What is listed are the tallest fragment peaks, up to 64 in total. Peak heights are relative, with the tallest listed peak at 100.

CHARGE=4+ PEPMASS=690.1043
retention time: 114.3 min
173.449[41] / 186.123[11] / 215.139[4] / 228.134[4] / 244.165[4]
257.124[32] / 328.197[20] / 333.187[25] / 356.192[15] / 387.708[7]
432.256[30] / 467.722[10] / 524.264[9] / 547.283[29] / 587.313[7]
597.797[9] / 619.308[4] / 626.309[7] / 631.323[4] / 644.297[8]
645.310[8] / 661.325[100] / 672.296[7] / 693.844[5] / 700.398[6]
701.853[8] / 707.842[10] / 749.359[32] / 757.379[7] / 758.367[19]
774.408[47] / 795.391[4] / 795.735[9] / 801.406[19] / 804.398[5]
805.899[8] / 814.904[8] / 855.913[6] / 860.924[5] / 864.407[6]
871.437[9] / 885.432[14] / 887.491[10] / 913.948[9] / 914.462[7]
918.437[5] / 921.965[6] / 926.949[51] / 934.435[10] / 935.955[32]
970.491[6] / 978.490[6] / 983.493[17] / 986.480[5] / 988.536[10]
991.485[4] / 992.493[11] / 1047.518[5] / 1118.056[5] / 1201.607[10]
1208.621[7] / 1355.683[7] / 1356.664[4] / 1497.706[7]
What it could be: {"AANVPAEEVRDHIFGYTIINDVSAR": 0.99}
Modifications: none | Chemical formula: C121H189N35O39 | Bond coverage: 13 of 24 | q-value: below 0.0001 | From protein: 2-keto-4-pentenoate hydratase/2-oxohepta-3-ene-1,7-dioic acid hydratase in catechol pathway (ABID13_001769, A0A3E2VE49) | Residues: 155-179 | Measured neutral mass: 2756.388 Da
Peak assignments:
333.187,y3
432.256,y4
547.283,y5
661.325,y6
774.408,y7
387.708,y7^2
887.491,y8
988.536,y9
1208.621,y11
1355.683,y12
860.924,y15^2
1201.607,y21^2
801.406,y21^3
257.124,b3
356.192,b4
645.310,b12^2
701.853,b13^2
885.432,b16^2
935.955,b17^2
992.493,b18^2
644.297,y6-NH3
757.379,y7-NH3
864.407,b9-NH3
795.391,b15-NH3^2
926.949,b17-H2O^2
983.493,b18-H2O^2
328.197,a4
215.139,internal TI
228.134,internal IN

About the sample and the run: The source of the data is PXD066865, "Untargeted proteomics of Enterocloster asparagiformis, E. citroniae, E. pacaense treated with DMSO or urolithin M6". Experimental condition: material: cell lysate; treatment: vehicle (DMSO); time: 4 h. Digested with trypsin. Tandem mass spectra were obtained on Orbitrap Fusion.